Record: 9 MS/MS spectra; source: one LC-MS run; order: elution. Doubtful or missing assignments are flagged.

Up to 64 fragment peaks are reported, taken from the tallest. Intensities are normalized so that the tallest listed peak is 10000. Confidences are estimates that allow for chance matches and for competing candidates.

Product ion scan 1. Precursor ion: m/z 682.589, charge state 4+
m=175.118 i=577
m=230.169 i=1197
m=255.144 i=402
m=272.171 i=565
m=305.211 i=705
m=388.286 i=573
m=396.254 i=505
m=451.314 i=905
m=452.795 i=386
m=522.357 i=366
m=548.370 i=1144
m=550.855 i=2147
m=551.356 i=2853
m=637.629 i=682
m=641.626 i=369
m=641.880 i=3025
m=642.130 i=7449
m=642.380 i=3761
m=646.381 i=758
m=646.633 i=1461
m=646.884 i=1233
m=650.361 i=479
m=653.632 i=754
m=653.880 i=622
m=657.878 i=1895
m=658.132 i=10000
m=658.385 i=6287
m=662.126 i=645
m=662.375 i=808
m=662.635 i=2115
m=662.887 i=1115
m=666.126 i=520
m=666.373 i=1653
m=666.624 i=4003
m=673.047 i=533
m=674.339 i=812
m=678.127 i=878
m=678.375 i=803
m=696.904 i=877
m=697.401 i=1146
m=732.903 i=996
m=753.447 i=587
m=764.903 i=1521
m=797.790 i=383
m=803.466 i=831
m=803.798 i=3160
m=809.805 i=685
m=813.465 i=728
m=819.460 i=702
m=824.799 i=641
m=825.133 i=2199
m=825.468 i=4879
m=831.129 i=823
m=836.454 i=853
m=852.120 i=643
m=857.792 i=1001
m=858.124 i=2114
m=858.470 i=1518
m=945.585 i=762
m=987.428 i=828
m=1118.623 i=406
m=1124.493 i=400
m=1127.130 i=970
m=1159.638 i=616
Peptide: [TMTpro]-K[TMTpro]EIQNGNLHES[Phospho]DSESVPR
Assignment confidence: high
Modified residues: a TMTpro tag on the N-terminus, a TMTpro tag on K1 and phosphorylation on S11
Observed mass: 2726.327 Da
Interpreted peaks: y(1) = 175.12 | y(2) = 272.17 | y(6) = 674.34 | b(7)^2 = 696.90 | b(8)^2 = 753.45 | y(2)-17 = 255.14 | y(9)-98 = 987.43 | y(10)-98 = 1124.49 | b(9)-17^2 = 813.47 | cleaved tag = 305.21 | b(7)^2 isotope = 697.40

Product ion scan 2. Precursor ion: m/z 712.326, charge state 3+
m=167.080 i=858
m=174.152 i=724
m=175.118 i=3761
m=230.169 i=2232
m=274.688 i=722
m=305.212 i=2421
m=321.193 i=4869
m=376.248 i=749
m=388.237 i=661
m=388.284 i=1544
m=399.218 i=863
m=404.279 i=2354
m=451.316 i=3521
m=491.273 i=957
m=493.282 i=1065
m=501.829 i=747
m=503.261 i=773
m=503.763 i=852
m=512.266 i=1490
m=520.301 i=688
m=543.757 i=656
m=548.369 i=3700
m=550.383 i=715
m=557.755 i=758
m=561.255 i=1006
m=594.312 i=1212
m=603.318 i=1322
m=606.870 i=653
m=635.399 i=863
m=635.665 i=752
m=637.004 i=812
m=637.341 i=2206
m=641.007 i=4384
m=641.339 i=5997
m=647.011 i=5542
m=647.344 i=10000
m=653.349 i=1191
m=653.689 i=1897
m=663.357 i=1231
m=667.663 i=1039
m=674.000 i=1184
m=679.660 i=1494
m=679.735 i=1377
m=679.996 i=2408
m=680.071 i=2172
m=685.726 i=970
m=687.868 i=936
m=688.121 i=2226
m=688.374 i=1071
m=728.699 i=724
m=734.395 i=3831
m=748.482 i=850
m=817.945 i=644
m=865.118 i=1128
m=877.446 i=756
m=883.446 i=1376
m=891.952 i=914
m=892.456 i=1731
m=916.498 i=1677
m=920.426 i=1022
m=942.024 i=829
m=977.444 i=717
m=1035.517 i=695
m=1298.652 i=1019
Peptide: [TMTpro]-VTNDIS[Phospho]PESS[Phospho]PGVGRR
Assignment confidence: moderate
Alternative assignments: [TMTpro]-VTNDIS[Phospho]PES[Phospho]SPGVGRR, very low
Observed mass: 2133.956 Da
Interpreted peaks, assuming the first: y(1) = 175.12 | y(3) = 388.24 | y(6)^2 = 321.19 | y(10)^2 = 561.26 | b(1) = 404.28 | b(4) = 734.40 | y(8)-98^2 = 399.22 | y(10)-98^2 = 512.27 | b(6)-98 = 916.50 | cleaved tag = 305.21

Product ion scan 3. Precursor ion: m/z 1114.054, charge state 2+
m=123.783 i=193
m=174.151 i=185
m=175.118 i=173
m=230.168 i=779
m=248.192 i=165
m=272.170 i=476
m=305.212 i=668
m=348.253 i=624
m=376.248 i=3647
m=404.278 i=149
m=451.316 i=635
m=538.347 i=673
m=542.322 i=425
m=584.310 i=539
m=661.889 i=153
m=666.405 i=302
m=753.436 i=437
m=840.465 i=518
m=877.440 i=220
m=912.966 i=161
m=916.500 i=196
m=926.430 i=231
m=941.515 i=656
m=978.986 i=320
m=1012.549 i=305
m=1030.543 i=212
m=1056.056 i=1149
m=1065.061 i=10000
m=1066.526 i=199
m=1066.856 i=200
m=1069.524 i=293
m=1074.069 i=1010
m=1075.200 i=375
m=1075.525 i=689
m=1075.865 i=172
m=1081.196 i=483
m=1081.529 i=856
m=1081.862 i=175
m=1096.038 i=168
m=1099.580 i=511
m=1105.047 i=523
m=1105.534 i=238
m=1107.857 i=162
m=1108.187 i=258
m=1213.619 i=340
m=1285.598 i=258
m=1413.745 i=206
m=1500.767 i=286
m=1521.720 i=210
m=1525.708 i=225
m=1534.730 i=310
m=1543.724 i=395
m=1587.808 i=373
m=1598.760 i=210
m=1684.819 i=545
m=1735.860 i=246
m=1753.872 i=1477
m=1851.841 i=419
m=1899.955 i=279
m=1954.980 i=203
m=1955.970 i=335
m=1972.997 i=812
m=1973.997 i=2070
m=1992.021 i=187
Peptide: [TMTpro]-APS[Phospho]SSSLNSATSSQSK[TMTpro]
Assignment confidence: high
Modified residues: a TMTpro tag on the N-terminus, phosphorylation on S3 and a TMTpro tag on K16
Species: Homo sapiens
Observed mass: 2226.093 Da
Interpreted peaks: y(1) = 451.32 | y(2) = 538.35 | y(3) = 666.41 | y(4) = 753.44 | y(5) = 840.47 | y(6) = 941.52 | y(7) = 1012.55 | y(8) = 1099.58 | y(9) = 1213.62 | y(11) = 1413.75 | y(12) = 1500.77 | y(13) = 1587.81 | y(15) = 1851.84 | y(15)^2 = 926.43 | b(1) = 376.25 | y(15)-98 = 1753.87 | y(15)-98^2 = 877.44 | b(3)-98 = 542.32 | b(7)-98 = 916.50 | b(8)-98 = 1030.54 | a(1) = 348.25 | precursor-98^2 = 1065.06 | precursor-18^2 = 1105.05 | precursor-17^2 = 1105.53 | cleaved tag = 305.21

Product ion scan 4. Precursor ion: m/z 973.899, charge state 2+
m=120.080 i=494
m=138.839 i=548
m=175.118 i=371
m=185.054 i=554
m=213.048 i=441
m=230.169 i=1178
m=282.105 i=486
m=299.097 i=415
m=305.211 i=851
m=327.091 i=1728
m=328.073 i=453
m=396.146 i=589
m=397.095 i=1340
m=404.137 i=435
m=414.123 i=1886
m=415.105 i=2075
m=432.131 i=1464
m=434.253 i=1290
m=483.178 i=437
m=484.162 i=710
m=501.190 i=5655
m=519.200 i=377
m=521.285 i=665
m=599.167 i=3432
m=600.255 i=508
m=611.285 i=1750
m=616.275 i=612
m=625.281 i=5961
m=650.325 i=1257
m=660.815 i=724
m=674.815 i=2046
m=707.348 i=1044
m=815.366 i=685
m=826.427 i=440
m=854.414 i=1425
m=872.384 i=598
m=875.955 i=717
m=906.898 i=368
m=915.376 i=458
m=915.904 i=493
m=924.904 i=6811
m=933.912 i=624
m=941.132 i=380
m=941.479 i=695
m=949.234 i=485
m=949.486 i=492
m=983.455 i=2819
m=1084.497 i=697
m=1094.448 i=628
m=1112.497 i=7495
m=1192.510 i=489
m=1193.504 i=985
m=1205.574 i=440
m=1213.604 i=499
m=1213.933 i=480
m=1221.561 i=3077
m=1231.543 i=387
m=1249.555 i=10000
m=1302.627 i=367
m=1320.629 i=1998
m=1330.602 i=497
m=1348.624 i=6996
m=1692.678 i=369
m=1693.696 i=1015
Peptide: [TMTpro]-ESEGFEEHVPS[Phospho]DNS
Assignment confidence: very high
Modified residues: a TMTpro tag on the N-terminus and phosphorylation on S11
Observed mass: 1945.783 Da
Interpreted peaks: y(5) = 599.17 | b(1) = 434.25 | b(2) = 521.29 | b(3) = 650.33 | b(4) = 707.35 | b(5) = 854.41 | b(6) = 983.46 | b(7) = 1112.50 | b(8) = 1249.56 | b(8)^2 = 625.28 | b(9) = 1348.62 | b(9)^2 = 674.82 | y(4)-98 = 404.14 | y(5)-98 = 501.19 | y(6)-98 = 600.26 | b(8)-18 = 1231.54 | b(8)-18^2 = 616.28 | b(9)-18 = 1330.60 | b(12)-98^2 = 815.37 | b(13)-98^2 = 872.38 | a(7) = 1084.50 | a(8) = 1221.56 | a(9) = 1320.63 | precursor-98^2 = 924.90 | int(EEH) = 396.15 | imm. F = 120.08 | cleaved tag = 305.21

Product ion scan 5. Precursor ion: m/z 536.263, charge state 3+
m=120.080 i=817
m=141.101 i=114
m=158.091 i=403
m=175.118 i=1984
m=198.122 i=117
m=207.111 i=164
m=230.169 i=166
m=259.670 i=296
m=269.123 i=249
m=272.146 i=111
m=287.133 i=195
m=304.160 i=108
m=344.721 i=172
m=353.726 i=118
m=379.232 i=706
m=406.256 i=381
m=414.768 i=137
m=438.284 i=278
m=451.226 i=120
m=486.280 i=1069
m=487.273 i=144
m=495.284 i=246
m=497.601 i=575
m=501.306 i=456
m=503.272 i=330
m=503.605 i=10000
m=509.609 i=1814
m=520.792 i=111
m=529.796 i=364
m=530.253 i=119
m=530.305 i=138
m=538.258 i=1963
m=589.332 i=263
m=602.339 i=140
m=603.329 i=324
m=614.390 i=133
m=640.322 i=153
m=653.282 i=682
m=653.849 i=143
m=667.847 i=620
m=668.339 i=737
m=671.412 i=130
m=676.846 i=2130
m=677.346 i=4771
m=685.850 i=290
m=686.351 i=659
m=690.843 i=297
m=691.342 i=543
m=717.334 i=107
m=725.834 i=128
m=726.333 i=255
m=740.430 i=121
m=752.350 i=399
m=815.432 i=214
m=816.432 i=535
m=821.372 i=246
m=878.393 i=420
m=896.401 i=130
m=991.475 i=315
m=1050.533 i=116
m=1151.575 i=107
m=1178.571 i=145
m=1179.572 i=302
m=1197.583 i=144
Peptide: [TMTpro]-GRLGS[Phospho]VDSFER
Assignment confidence: very high
Modified residues: a TMTpro tag on the N-terminus and phosphorylation on S5
Observed mass: 1605.767 Da
Interpreted peaks: y(1) = 175.12 | y(2) = 304.16 | y(3) = 451.23 | y(4) = 538.26 | y(5) = 653.28 | y(6) = 752.35 | b(2)^2 = 259.67 | b(4)^2 = 344.72 | y(1)-17 = 158.09 | y(2)-17 = 287.13 | y(7)-98 = 821.37 | y(8)-98 = 878.39 | y(9)-98 = 991.48 | b(2)-17 = 501.31 | b(3)-17 = 614.39 | b(4)-17 = 671.41 | b(5)-98^2 = 379.23 | b(7)-98^2 = 486.28 | b(8)-98^2 = 529.80 | b(9)-98^2 = 603.33 | b(10)-98^2 = 667.85 | precursor-98^3 = 503.61 | imm. F = 120.08

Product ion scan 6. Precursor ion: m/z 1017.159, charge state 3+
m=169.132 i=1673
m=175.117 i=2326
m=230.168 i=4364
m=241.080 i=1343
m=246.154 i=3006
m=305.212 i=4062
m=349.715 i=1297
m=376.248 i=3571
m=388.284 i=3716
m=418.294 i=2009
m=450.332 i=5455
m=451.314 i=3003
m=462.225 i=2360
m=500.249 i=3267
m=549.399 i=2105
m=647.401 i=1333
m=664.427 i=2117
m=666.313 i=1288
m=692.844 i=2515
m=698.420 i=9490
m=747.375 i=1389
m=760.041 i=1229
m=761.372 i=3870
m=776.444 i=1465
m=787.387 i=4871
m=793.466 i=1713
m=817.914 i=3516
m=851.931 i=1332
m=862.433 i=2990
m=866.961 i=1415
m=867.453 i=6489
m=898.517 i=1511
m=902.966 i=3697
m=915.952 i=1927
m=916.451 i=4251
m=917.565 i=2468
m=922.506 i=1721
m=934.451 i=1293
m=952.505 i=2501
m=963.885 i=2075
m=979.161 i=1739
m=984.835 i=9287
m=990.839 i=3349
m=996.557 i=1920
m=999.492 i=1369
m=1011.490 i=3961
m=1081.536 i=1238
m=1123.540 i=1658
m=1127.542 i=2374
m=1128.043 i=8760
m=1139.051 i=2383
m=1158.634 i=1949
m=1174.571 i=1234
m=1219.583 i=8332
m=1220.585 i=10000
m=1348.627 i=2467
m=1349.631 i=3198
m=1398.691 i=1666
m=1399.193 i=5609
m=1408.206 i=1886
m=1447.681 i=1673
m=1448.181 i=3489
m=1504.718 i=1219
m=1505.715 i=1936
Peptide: [TMTpro]-QLTGC[Carbamidomethyl]STFSTAFPGAM[Oxidation]Y[Phospho]QHIK[TMTpro]
Assignment confidence: low
Alternative assignments: [TMTpro]-LRGQM[Oxidation]IWMEPLRC[Carbamidomethyl]MMYLC[Carbamidomethyl]SPR isolated at M+1, very low
Observed mass: 3048.455 Da
Interpreted peaks, assuming the first: y(1) = 451.31 | y(6) = 1219.58 | y(14)^2 = 999.49 | b(3) = 647.40 | b(6)-17 = 934.45 | precursor-17^3 = 1011.49 | cleaved tag = 305.21 | y(6) isotope = 1220.59

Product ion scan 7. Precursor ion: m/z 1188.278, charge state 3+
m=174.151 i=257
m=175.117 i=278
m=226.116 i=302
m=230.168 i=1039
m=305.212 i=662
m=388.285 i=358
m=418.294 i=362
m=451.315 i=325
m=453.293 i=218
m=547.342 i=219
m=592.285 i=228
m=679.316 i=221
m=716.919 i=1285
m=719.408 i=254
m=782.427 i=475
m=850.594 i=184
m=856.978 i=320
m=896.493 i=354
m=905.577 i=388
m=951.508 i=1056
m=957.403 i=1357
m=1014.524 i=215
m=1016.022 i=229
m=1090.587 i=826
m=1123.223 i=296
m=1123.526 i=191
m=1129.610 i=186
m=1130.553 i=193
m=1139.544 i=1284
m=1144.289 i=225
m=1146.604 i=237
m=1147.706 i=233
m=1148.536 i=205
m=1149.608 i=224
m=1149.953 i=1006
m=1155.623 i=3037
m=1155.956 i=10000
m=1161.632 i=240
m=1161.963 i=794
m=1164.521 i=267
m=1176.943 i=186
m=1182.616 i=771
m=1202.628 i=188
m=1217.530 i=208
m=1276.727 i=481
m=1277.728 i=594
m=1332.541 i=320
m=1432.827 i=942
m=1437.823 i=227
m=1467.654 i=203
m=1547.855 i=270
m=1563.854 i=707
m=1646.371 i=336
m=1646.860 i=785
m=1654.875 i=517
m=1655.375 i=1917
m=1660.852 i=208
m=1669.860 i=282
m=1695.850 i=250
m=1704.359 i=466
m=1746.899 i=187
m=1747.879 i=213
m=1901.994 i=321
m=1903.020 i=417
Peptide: [TMTpro]-IK[TMTpro]NENTEGS[Phospho]PQEDGVELEGLK[TMTpro]QR
Assignment confidence: high
Modified residues: a TMTpro tag on the N-terminus, a TMTpro tag on K2, phosphorylation on S9 and a TMTpro tag on K21
Species: Homo sapiens
Observed mass: 3561.812 Da
Interpreted peaks: y(1) = 175.12 | y(5) = 905.58 | y(5)^2 = 453.29 | y(7) = 1147.71 | y(10) = 1432.83 | y(10)^2 = 716.92 | y(11) = 1547.86 | y(14) = 1901.99 | y(14)^2 = 951.51 | b(1) = 418.29 | b(2) = 850.59 | b(4)^2 = 547.34 | b(7)^2 = 719.41 | y(16)-98^2 = 1014.52 | b(9)-98 = 1563.85 | b(9)-98^2 = 782.43 | precursor-98^3 = 1155.62 | cleaved tag = 305.21 | precursor-98^3 isotope = 1155.96

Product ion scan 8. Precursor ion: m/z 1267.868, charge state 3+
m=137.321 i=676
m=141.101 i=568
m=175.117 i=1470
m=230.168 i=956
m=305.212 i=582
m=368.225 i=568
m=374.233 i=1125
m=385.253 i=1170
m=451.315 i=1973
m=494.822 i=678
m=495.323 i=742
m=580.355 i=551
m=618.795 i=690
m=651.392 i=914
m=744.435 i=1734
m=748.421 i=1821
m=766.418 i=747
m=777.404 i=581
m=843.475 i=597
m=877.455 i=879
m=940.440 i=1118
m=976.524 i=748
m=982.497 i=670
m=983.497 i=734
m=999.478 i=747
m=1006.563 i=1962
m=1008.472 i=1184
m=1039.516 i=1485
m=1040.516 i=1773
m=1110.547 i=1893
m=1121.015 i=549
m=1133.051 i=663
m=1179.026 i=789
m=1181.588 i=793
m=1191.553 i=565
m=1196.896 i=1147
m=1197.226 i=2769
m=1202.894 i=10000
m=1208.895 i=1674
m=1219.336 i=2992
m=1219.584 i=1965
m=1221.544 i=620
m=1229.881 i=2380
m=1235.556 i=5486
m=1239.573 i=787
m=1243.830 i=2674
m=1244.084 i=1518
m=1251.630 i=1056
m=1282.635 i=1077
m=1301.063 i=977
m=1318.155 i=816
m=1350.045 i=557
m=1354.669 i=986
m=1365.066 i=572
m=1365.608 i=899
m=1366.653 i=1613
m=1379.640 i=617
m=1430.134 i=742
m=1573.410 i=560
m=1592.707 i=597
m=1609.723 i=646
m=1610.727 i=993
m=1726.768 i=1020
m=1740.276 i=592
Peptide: [TMTpro]-ARTDEVPAGGS[Phospho]RS[Phospho]EAEDEDDEDYVPYVPLR
Assignment confidence: high
Modified residues: a TMTpro tag on the N-terminus, phosphorylation on S11 and phosphorylation on S13
Species: Homo sapiens
Observed mass: 3800.582 Da
Interpreted peaks: y(1) = 175.12 | y(3) = 385.25 | y(6) = 744.44 | y(8) = 1006.56 | y(13) = 1609.72 | b(4) = 748.42 | b(5) = 877.46 | b(6) = 976.52 | y(3)-17 = 368.23 | y(13)-17 = 1592.71 | cleaved tag = 305.21 | y(13) isotope = 1610.73

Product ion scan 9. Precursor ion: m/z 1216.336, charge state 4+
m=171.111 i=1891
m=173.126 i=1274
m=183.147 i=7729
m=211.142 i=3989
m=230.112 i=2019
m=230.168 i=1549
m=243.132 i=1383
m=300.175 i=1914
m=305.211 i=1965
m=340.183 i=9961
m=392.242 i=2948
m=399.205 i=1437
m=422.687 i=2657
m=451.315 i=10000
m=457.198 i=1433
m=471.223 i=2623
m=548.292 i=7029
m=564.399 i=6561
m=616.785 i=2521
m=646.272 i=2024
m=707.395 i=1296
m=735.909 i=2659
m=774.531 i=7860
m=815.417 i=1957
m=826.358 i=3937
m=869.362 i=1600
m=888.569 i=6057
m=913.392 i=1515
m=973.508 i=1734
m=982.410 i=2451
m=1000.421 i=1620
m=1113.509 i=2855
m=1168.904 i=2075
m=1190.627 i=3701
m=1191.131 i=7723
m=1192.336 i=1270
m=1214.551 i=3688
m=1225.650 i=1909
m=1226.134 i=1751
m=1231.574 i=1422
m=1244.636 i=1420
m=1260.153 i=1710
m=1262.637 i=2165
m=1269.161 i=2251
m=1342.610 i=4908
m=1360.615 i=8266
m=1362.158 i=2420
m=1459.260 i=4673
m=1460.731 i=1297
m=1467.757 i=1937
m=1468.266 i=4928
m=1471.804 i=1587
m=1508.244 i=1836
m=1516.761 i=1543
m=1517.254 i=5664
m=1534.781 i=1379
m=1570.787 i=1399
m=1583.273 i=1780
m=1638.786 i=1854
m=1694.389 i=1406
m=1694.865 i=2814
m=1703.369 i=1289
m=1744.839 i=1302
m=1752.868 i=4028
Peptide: [TMTpro]-SSS[Phospho]PTS[Phospho]SLTQPIEMPTLSSSPTEERPTVGPGQQDNPLLK[TMTpro]
Assignment confidence: very low
Alternative assignments: [TMTpro]-SSS[Phospho]PT[Phospho]SSLTQPIEMPTLSSSPTEERPTVGPGQQDNPLLK[TMTpro], very low; [TMTpro]-SSS[Phospho]PTSSLTQPIEMPTLSSS[Phospho]PTEERPTVGPGQQDNPLLK[TMTpro], very low; [TMTpro]-SS[Phospho]SPTS[Phospho]SLTQPIEMPTLSSSPTEERPTVGPGQQDNPLLK[TMTpro], very low
Observed mass: 4861.315 Da
Interpreted peaks, assuming the first: y(1) = 451.32 | y(2) = 564.40 | y(4) = 774.53 | y(5) = 888.57 | y(10)^2 = 707.40 | y(11)^2 = 735.91 | y(19)^2 = 1190.63 | b(1) = 392.24 | b(3) = 646.27 | y(21)-17^2 = 1269.16 | y(25)-18^2 = 1467.76 | y(25)-17^2 = 1468.27 | y(29)-17^2 = 1703.37 | b(3)-98 = 548.29 | b(5)-18 = 826.36 | b(6)-98 = 913.39 | b(7)-98 = 1000.42 | b(8)-98 = 1113.51 | b(9)-98 = 1214.55 | b(10)-98 = 1342.61 | int(PI-28) = 183.15 | int(PI) = 211.14 | int(TQ) = 230.11 | int(IE) = 243.13 | int(PIE) = 340.18 | int(PIEM) = 471.22 | cleaved tag = 305.21 | y(19)^2 isotope = 1191.13

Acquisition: Species listed for the study: Homo sapiens and Bos taurus. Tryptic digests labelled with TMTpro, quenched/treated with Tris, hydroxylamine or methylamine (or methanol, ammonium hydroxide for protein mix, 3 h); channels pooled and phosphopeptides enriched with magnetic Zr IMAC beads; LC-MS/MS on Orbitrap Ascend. Recorded for this sample: strain: Expi293; material: cell line tryptic peptides; treatment: pooled quench conditions; extract: phosphopeptide enriched (Zr IMAC); pooled channels: Tris, hydroxylamine, methylamine quench. Protease: trypsin. The instrument in this experiment was Orbitrap Ascend; ions were fragmented by HCD.